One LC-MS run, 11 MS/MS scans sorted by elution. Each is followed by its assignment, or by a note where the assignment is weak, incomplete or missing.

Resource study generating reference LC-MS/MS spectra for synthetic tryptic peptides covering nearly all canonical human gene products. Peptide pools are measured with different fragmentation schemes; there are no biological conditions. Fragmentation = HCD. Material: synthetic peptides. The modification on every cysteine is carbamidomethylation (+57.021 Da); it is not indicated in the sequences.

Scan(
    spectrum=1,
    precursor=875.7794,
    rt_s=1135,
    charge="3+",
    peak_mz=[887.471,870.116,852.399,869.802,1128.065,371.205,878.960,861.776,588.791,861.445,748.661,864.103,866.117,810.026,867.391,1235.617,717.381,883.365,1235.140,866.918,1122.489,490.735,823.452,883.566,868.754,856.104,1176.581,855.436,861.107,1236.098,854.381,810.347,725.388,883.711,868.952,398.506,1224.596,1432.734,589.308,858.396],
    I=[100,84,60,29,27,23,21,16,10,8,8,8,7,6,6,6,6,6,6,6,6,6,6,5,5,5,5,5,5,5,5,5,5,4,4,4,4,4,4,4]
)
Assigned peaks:
- 371.21: b3
- 490.74: b9(2+)
- 588.79: b11(2+)
- 725.39: y16(2+)
- 823.45: y18(2+)
- 852.40: b8
- 870.12: parent-NH3(3+)
- 878.96: y19-NH3(2+)
- 887.47: y19(2+)
- 1128.07: y24(2+)
- 1176.58: b11
- 1432.73: y16-NH3
Putative peptide: RVDAGHTDQPVPSGSVGGPARPASGPR
Assignment confidence: 60%

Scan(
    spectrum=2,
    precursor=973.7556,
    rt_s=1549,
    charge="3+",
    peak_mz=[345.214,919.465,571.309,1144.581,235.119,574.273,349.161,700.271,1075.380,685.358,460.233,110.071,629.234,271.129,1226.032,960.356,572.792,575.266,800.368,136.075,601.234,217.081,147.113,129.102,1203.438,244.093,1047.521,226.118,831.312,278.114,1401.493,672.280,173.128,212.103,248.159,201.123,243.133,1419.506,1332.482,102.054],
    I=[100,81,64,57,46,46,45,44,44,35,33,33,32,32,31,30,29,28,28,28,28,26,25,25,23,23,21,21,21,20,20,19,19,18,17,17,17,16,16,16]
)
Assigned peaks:
- 102.05: immonium E
- 110.07: immonium H
- 129.10: y1-H2O
- 147.11: y1
- 173.13: int(SL-CO)
- 201.12: int(SL)
- 212.10: int(NP)
- 217.08: b2
- 226.12: int(PGA)
- 235.12: int(PH)
- 243.13: int(LE)
- 244.09: int(DQ)
- 248.16: y2
- 345.21: y3
- 349.16: int(PHN)
- 460.23: y8(2+)
- 571.31: y5
- 572.79: y11(2+)
- 574.27: int(PGAPHN)
- 629.23: b6
- 672.28: a7
- 685.36: y6
- 700.27: b7
- 831.31: b8
- 919.47: y8
- 960.36: b9
- 1047.52: y10
- 1075.38: b10
- 1144.58: y11
- 1203.44: b11
- 1332.48: b12
- 1401.49: b13-H2O
- 1419.51: b13
Putative peptide: TDSGMHAMEDQESLENPGAPHNPEPTK
Assignment confidence: 99%
Modified residues: none
Backbone bonds with an ion: 17 of 26
Order not fixed by the main ion series: T1-D2, S3-H6, L14-N16, G18-A19, P20-H21, P23-E24

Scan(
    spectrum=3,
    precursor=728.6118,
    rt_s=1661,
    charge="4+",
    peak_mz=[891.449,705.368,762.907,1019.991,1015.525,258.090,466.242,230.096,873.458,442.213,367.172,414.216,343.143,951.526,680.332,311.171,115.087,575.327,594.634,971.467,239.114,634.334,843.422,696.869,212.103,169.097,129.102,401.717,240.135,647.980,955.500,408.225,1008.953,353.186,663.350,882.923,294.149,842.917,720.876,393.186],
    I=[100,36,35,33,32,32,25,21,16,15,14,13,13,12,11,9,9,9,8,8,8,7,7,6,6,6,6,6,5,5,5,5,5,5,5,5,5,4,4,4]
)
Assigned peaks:
- 169.10: int(PA)
- 230.10: int(PC-CO)
- 239.11: b2
- 240.14: int(PAA)
- 258.09: int(PC)
- 311.17: int(AAPA)
- 353.19: b7(2+)
- 367.17: b3
- 401.72: b8(2+)
- 408.23: int(PAAPA)
- 466.24: b4
- 594.63: y16(3+)
- 634.33: b6
- 647.98: y17(3+)
- 680.33: y18(3+)
- 705.37: b7
- 762.91: y14(2+)
- 842.92: y15(2+)
- 843.42: y15(2+) isotope
- 873.46: b9
- 891.45: y16(2+)
- 971.47: y17(2+)
- 1019.99: y18(2+)
Putative peptide: THQVPAAPAPCPCPVCGRPLANQGSLR
Assignment confidence: 90%
Modified residues: only the fixed ones
Backbone bonds with an ion: 11 of 26
Order not fixed by the main ion series: T1-H2, P5-A6, P14-R27

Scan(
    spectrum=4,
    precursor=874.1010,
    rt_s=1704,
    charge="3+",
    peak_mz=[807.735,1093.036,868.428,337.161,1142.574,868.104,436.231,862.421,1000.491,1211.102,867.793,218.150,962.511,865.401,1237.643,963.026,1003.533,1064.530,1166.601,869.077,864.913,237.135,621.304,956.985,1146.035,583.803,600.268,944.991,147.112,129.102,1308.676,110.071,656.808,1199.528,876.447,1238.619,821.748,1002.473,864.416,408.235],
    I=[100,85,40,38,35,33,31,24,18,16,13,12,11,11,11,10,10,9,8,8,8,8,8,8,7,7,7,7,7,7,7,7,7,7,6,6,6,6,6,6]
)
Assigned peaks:
- 110.07: immonium H
- 129.10: y1-H2O
- 147.11: y1
- 218.15: y2
- 237.14: int(HV)
- 337.16: b3
- 408.24: a4
- 436.23: b4
- 583.80: y10(2+)
- 600.27: b12(2+)
- 621.30: b6
- 656.81: b13(2+)
- 807.74: y23(3+)
- 864.42: b17-H2O(2+)
- 864.91: b17-NH3(2+)
- 868.10: parent-H2O(3+)
- 868.43: parent-NH3(3+)
- 956.99: y18(2+)
- 1000.49: y19(2+)
- 1002.47: b19(2+)
- 1003.53: y9
- 1064.53: y20(2+)
- 1093.04: y21(2+)
- 1142.57: y22(2+)
- 1166.60: y10
- 1199.53: b12
- 1211.10: y23(2+)
- 1237.64: y11
- 1308.68: y12
Putative peptide: AQHVGQSSSSTELAAYKEEANTIAK
Assignment confidence: 99%
Modified residues: none
Backbone bonds with an ion: 14 of 24
Order not fixed by the main ion series: A1-Q2, S8-E12, K17-E19, A20-I23

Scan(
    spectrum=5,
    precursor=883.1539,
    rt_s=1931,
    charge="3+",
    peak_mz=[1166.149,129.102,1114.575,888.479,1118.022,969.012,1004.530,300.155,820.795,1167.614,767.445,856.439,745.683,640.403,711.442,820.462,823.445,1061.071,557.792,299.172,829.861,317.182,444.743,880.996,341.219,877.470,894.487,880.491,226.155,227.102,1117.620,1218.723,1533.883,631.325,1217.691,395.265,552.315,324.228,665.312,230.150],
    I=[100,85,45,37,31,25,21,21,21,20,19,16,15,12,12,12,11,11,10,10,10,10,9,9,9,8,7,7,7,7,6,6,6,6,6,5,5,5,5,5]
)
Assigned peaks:
- 129.10: y1-H2O
- 226.16: int(KP)
- 227.10: int(PE)
- 230.15: int(TK)
- 299.17: b3-H2O
- 300.16: b3-NH3
- 317.18: b3
- 324.23: int(PLL)
- 395.27: int(PLLA)
- 444.74: y10(2+)
- 557.79: y12(2+)
- 631.33: y13(2+)
- 640.40: b6
- 711.44: b7
- 767.45: b15(2+)
- 820.46: y25(3+)
- 820.80: y25(3+) isotope
- 856.44: y18(2+)
- 880.49: b17(2+)
- 881.00: b17(2+) isotope
- 888.48: y10
- 969.01: y20(2+)
- 1004.53: y21(2+)
- 1061.07: y22(2+)
- 1114.58: y12
- 1117.62: y23(2+)
- 1166.15: y24(2+)
- 1218.72: b12
- 1533.88: b15
Putative peptide: STKPLLAPKPQGPAFPEPGTATGSGIK
Assignment confidence: 90%
Modified residues: none
Backbone bonds with an ion: 11 of 26
Order not fixed by the main ion series: S1-T2, P8-K9, P10-G12, P13-A14, P16-E17, P18-K27

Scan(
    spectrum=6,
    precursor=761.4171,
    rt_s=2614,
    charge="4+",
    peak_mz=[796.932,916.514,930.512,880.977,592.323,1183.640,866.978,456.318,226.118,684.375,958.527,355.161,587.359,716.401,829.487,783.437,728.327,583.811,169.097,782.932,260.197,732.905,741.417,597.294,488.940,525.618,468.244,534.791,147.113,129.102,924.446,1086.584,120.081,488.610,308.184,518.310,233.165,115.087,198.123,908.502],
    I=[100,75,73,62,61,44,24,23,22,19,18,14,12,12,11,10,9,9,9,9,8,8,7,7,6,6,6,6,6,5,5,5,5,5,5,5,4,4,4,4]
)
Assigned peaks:
- 120.08: immonium F
- 129.10: y1-H2O
- 147.11: y1
- 169.10: int(PA)
- 198.12: int(PQ-CO)
- 226.12: int(PQ)
- 260.20: y2
- 308.18: b5(2+)
- 355.16: int(EPQ)
- 456.32: y4
- 468.24: int(PQEL)
- 488.94: b13(3+)
- 518.31: b4
- 534.79: y9-H2O(2+)
- 583.81: y10-NH3(2+)
- 587.36: y5
- 592.32: y10(2+)
- 684.38: b12(2+)
- 716.40: y6
- 728.33: int(PQELEM)
- 732.91: b13(2+)
- 796.93: b14(2+)
- 829.49: y7
- 880.98: b16(2+)
- 930.51: b17(2+)
- 958.53: y8
- 1086.58: y9
- 1183.64: y10
Putative peptide: FRLTPPSPVRSEPQPAVPQELEMPVLK
Assignment confidence: 99%
Modified residues: none
Backbone bonds with an ion: 15 of 26
Order not fixed by the main ion series: F1-T4, P6-E12, P15-A16, P24-V25

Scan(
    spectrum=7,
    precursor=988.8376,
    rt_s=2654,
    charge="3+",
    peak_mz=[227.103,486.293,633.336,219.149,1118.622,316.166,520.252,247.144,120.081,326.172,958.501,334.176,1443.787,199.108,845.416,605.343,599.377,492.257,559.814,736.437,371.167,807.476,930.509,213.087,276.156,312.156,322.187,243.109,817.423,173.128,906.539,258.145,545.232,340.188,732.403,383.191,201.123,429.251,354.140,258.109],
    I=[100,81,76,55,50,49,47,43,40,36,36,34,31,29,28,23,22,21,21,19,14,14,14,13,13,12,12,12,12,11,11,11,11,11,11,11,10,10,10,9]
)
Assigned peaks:
- 120.08: immonium F
- 173.13: int(SI-CO)
- 199.11: int(PE-CO)
- 201.12: int(SI)
- 213.09: int(PD)
- 219.15: a2
- 227.10: int(PE)
- 243.11: int(QN)
- 247.14: b2
- 258.11: int(QE)
- 258.15: y2-H2O
- 276.16: y2
- 312.16: int(VPD)
- 316.17: b3-H2O
- 322.19: int(AHL)
- 326.17: int(VPE)
- 334.18: b3
- 340.19: int(PLE)
- 371.17: int(QNQ)
- 383.19: int(PDVA)
- 429.25: b4-H2O
- 486.29: y4
- 520.25: int(PDVAH)
- 559.81: y10(2+)
- 599.38: y5
- 633.34: int(PDVAHL)
- 736.44: y6
- 807.48: y7
- 845.42: b8-H2O
- 906.54: y8
- 1118.62: y10
- 1443.79: y13
Putative peptide: VFSISSQNQQESSVPEVPDVAHLPLEK
Assignment confidence: 90%
Modified residues: none
Backbone bonds with an ion: 10 of 26
Order not fixed by the main ion series: V1-F2, I4-V14, P15-V17, P18-D19, P24-L25, E26-K27

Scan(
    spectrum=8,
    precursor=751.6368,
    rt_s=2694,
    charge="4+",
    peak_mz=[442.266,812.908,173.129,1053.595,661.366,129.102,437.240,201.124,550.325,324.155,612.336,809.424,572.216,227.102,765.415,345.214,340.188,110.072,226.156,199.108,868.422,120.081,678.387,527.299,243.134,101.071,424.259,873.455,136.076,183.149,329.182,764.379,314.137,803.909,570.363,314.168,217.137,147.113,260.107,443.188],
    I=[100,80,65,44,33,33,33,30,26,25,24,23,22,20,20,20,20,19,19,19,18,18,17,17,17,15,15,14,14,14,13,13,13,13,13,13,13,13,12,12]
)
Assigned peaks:
- 101.07: immonium Q
- 129.10: y1-H2O
- 147.11: y1
- 173.13: a2
- 199.11: int(PT)
- 201.12: b2
- 226.16: int(PK)
- 227.10: int(PE)
- 243.13: int(EL)
- 260.11: int(GAM)
- 314.14: int(PTD)
- 324.16: int(PPE)
- 329.18: b3
- 340.19: int(PEL)
- 345.21: y3
- 424.26: y4-H2O
- 437.24: int(PPEL)
- 442.27: y4
- 527.30: y9(2+)
- 550.33: int(PPELI)
- 570.36: y5
- 612.34: int(PKEEK)
- 764.38: y13(2+)
- 765.42: b7
- 803.91: y14-H2O(2+)
- 812.91: y14(2+)
- 868.42: y15-H2O(2+)
- 1053.60: y9
Putative peptide: SLQPPELIGAMLEPTDEEPKEEKPPTK
Assignment confidence: 90%
Modified residues: none
Backbone bonds with an ion: 10 of 26
Order not fixed by the main ion series: S1-L2, P4-L7, I8-E13, T15-E18, P19-E22, P25-T26

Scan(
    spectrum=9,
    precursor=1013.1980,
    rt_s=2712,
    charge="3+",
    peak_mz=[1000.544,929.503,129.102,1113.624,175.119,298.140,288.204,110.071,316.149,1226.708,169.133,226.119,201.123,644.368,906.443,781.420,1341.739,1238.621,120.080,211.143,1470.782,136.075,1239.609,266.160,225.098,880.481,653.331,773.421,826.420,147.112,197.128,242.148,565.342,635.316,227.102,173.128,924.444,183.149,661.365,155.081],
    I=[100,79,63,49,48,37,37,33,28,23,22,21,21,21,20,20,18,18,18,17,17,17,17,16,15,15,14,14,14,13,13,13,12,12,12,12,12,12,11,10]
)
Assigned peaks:
- 110.07: immonium H
- 173.13: int(SI-CO)
- 175.12: y1
- 201.12: int(SI)
- 225.10: int(SH)
- 242.15: int(LAG)
- 266.16: int(HK)
- 288.20: y2
- 298.14: b3-H2O
- 316.15: b3
- 635.32: b6-H2O
- 644.37: y5
- 653.33: b6
- 773.42: y6
- 781.42: b7
- 880.48: b8
- 906.44: b16(2+)
- 929.50: y8
- 1000.54: y9
- 1113.62: y10
- 1226.71: y11
- 1341.74: y12
- 1470.78: y13
Putative peptide: DSILSHKVLDEDSKEDLLAGVENLEIR
Assignment confidence: 99%
Modified residues: none
Backbone bonds with an ion: 14 of 26
Order not fixed by the main ion series: D1-I3, L4-H6, L9-K14, G20-V21, N23-E25

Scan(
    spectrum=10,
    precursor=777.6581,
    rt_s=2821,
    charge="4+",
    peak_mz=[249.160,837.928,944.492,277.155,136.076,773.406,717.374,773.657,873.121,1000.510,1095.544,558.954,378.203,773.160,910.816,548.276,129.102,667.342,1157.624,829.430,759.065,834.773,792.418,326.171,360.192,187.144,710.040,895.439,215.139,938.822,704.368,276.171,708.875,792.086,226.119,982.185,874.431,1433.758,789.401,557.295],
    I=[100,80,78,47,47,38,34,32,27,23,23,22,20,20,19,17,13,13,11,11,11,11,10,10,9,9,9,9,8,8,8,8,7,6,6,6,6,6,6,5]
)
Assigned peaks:
- 129.10: y1-H2O
- 136.08: immonium Y
- 187.14: int(LT-CO)
- 215.14: int(LT)
- 226.12: int(PQ)
- 249.16: a2
- 276.17: int(FK)
- 277.16: b2
- 326.17: int(PLD)
- 360.19: b3-H2O
- 378.20: b3
- 548.28: y9(2+)
- 558.95: y15(3+)
- 667.34: y18(3+)
- 708.88: b12-NH3(2+)
- 710.04: y19(3+)
- 759.07: y20(3+)
- 773.16: parent-H2O(4+)
- 773.41: parent-NH3(4+)
- 773.66: parent-NH3(4+) isotope
- 789.40: y14(2+)
- 792.09: y21(3+)
- 792.42: y21(3+) isotope
- 829.43: b15-NH3(2+)
- 834.77: y22(3+)
- 873.12: y23(3+)
- 895.44: y16(2+)
- 910.82: y24(3+)
- 944.49: y25(3+)
- 982.19: y26(3+)
- 1000.51: y18(2+)
- 1095.54: y9
- 1433.76: b12
Putative peptide: YLTLDQVFKPLDPGSPQLPEHLESQQK
Assignment confidence: 99%
Modified residues: none
Backbone bonds with an ion: 13 of 26
Order not fixed by the main ion series: P10-L11, G14-L18, P19-K27

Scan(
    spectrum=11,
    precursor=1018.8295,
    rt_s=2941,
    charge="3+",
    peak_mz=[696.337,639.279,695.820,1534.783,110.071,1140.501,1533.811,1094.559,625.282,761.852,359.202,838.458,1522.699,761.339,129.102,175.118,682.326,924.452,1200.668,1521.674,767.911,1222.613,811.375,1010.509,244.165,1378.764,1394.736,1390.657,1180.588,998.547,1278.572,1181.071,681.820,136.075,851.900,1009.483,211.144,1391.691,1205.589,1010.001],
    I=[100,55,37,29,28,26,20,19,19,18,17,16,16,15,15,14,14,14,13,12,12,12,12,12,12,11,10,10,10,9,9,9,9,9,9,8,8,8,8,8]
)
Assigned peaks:
- 110.07: immonium H
- 136.08: immonium Y
- 175.12: y1
- 639.28: b11(2+)
- 695.82: b12(2+)
- 696.34: y6
- 761.34: b13(2+)
- 811.38: y7
- 924.45: y8
- 1009.48: b18(2+)
- 1094.56: y10
- 1140.50: b10
- 1205.59: y11-NH3
- 1222.61: y11
- 1390.66: b12
- 1521.67: b13
- 1533.81: y14
Putative peptide: ATGDERFYAEHLMPTLQGLLDPESAHR
Assignment confidence: 90%
Modified residues: none
Backbone bonds with an ion: 11 of 26
Order not fixed by the main ion series: A1-E10, P14-L16, P22-H26